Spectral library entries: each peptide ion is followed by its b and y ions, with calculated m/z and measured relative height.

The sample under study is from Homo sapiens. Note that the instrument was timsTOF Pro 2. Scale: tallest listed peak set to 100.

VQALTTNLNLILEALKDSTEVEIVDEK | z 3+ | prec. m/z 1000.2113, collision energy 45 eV
    276.16(75) [y2]
    299.17(75) [b3]
    490.25(85) [y4]
    603.33(31) [y5]
    969.55(81) [b18^2]
    1022.56(54) [y18^2]
    1079.58(15) [y19^2]
    1148.57(18) [y10]
    1193.14(81) [y21^2]
    1243.67(70) [y22^2]
    1294.19(36) [y23^2]
    1350.73(37) [y24^2]
    1386.25(100) [y25^2]

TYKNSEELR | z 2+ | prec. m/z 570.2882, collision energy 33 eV
    288.20(16) [y2]
    417.25(19) [y3]
    546.29(14) [y4]
    633.32(14) [y5]
    747.36(100) [y6]
    875.46(59) [y7]
    1038.52(26) [y8]

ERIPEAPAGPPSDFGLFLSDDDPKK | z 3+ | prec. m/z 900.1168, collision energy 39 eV
    275.21(84) [y2]
    286.15(45) [b2]
    372.26(41) [y3]
    397.21(56) [b7^2]
    399.24(65) [b3]
    459.23(100) [y8^2]
    461.24(95) [b9^2]
    487.29(24) [y4]
    509.77(64) [b10^2]
    532.77(50) [y9^2]
    558.30(22) [b11^2]
    589.31(31) [y10^2]
    602.31(59) [y5]
    617.82(24) [y11^2]
    625.33(58) [b5]
    659.33(42) [b13^2]
    691.35(23) [y12^2]
    696.37(56) [b6]
    717.34(13) [y6]
    732.86(71) [b14^2]
    761.37(24) [b15^2]
    804.37(86) [y7]
    817.91(60) [b16^2]
    864.46(10) [b8]
    889.44(61) [y16^2]
    891.45(20) [b17^2]
    917.46(45) [y8]
    917.95(32) [y17^2]
    921.48(77) [b9]
    947.99(41) [b18^2]
    953.47(80) [y18^2]
    991.50(29) [b19^2]
    1001.99(41) [y19^2]
    1018.53(34) [b10]
    1064.53(56) [y9]
    1106.53(47) [b21^2]
    1150.56(22) [y22^2]
    1177.61(41) [y10]
    1202.62(40) [b12]
    1234.63(28) [y11]
    1317.64(27) [b13]
    1381.70(10) [y12]
    1464.71(35) [b14]
    1496.73(24) [y13]
    1521.73(15) [b15]
    1583.76(46) [y14]
    1680.81(41) [y15]

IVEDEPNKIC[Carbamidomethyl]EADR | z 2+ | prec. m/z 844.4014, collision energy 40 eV
    213.16(11) [b2]
    342.20(43) [b3]
    361.18(48) [y3]
    457.23(40) [b4]
    490.23(100) [y4]
    586.27(72) [b5]
    650.26(43) [y5]
    763.34(33) [y6]
    891.44(16) [y7]
    925.46(34) [b8]
    1102.53(28) [y9]
    1231.57(47) [y10]
    1346.60(55) [y11]
    1475.64(23) [y12]
    1513.68(12) [b13]

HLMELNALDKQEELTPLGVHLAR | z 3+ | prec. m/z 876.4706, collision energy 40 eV
    251.15(100) [b2]
    431.77(76) [y8^2]
    496.30(12) [y4]
    511.23(26) [b4]
    538.83(26) [y10^2]
    583.31(36) [b10^2]
    595.37(62) [y5]
    603.35(13) [y11^2]
    624.32(29) [b5]
    647.33(85) [b11^2]
    652.39(36) [y6]
    711.86(55) [b12^2]
    738.36(62) [b6]
    765.47(26) [y7]
    776.38(51) [b13^2]
    809.40(51) [b7]
    832.92(13) [b14^2]
    853.47(54) [y15^2]
    862.53(29) [y8]
    883.44(12) [b15^2]
    910.01(61) [y16^2]
    922.48(25) [b8]
    963.57(88) [y9]
    1002.55(25) [y18^2]
    1037.51(37) [b9]
    1076.66(12) [y10]
    1123.61(60) [y20^2]
    1165.60(12) [b10]
    1189.13(70) [y21^2]
    1293.66(13) [b11]
    1334.74(76) [y12]
    1422.70(24) [b12]
    1462.80(13) [y13]

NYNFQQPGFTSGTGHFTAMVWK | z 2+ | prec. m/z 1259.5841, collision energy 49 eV
    392.16(100) [b3]
    432.26(21) [y3]
    667.28(44) [b5]
    795.34(25) [b6]
    882.45(62) [y7]
    1197.53(25) [b10]
    1422.68(44) [y13]

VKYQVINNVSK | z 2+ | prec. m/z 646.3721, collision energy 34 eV
    333.21(48) [y3]
    391.23(57) [b3]
    447.26(30) [y4]
    519.29(52) [b4]
    561.30(39) [y5]
    618.36(11) [b5]
    674.38(100) [y6]
    773.45(50) [y7]
    901.51(11) [y8]
    959.53(59) [b8]
    1064.57(57) [y9]
    1145.63(52) [b10]

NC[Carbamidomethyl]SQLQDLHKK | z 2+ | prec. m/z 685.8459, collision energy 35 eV
    275.08(53) [b2]
    362.11(45) [b3]
    412.27(18) [y3]
    490.17(38) [b4]
    525.35(100) [y4]
    640.38(36) [y5]
    731.31(17) [b6]
    768.44(32) [y6]
    881.52(77) [y7]
    1009.58(15) [y8]
    1096.61(64) [y9]

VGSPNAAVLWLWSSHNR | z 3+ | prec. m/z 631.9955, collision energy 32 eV
    393.69(50) [y6^2]
    513.25(65) [y4]
    543.27(66) [y8^2]
    599.81(30) [y9^2]
    600.28(61) [y5]
    649.34(10) [y10^2]
    684.86(42) [y11^2]
    696.37(10) [b8]
    786.36(100) [y6]
    809.45(60) [b9]
    899.45(10) [y7]
    995.53(10) [b10]
    1085.53(43) [y8]
    1198.61(10) [y9]
    1297.68(31) [y10]
    1368.72(42) [y11]

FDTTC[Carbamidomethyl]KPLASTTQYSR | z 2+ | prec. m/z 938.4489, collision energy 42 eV
    465.20(48) [b4]
    625.23(20) [b5]
    842.40(47) [y7]
    913.44(100) [y8]
    1123.57(18) [y10]
    1251.67(17) [y11]

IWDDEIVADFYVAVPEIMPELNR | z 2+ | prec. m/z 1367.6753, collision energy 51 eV
    628.34(17) [y5]
    759.38(19) [y6]
    772.35(16) [b6]
    871.42(23) [b7]
    872.47(47) [y7]
    1098.56(100) [y9]
    1268.67(19) [y11]
    1367.74(20) [y12]
    1530.80(38) [y13]
    1636.79(39) [b14]

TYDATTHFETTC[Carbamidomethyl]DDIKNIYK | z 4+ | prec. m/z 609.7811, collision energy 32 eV
    310.18(100) [y2]
    333.20(24) [y5^2]
    389.74(53) [y6^2]
    423.26(70) [y3]
    533.73(75) [b9^2]
    537.30(27) [y4]
    584.79(48) [y9^2]
    665.40(12) [y5]
    893.51(61) [y7]
    1008.54(36) [y8]
    1168.57(71) [y9]

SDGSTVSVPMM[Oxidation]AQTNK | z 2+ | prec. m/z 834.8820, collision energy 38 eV
    260.09(4) [b3]
    261.16(20) [y2]
    347.12(8) [b4]
    362.20(17) [y3]
    448.17(21) [b5]
    490.26(4) [y4]
    547.24(8) [b6]
    561.30(24) [y5]
    634.27(22) [b7]
    708.33(8) [y6]
    733.34(29) [b8]
    839.38(12) [y7]
    936.43(100) [y8]
    1035.50(12) [y9]
    1108.46(7) [b11]
    1122.53(35) [y10]
    1221.60(4) [y11]
    1322.64(4) [y12]